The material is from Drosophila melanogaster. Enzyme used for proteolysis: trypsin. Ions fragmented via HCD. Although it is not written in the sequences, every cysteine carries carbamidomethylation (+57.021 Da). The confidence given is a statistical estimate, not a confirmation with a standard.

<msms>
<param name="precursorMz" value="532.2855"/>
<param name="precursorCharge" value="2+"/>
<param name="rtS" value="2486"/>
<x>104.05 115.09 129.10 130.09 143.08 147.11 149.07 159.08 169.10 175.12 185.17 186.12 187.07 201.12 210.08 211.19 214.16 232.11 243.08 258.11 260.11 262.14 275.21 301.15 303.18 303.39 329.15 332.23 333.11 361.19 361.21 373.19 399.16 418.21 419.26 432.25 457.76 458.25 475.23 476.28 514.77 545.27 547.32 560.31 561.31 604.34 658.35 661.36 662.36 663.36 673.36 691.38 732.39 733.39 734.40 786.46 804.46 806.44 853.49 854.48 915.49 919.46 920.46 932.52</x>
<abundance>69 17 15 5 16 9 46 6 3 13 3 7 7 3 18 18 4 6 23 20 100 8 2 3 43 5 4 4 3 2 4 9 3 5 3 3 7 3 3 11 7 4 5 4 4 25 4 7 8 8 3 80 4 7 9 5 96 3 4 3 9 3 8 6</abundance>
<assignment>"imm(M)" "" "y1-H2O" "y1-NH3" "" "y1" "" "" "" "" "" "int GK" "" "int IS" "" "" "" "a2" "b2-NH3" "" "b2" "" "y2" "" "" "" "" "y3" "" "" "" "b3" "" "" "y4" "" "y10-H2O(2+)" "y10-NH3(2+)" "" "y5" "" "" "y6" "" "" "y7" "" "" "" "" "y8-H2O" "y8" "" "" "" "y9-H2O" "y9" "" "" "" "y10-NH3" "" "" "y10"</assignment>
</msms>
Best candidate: MQISGAGSGKK, 0.99
Mods: none
Explained intensity: 60%
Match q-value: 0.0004
Taxon: Drosophila melanogaster
Residues whose order the peaks leave open: none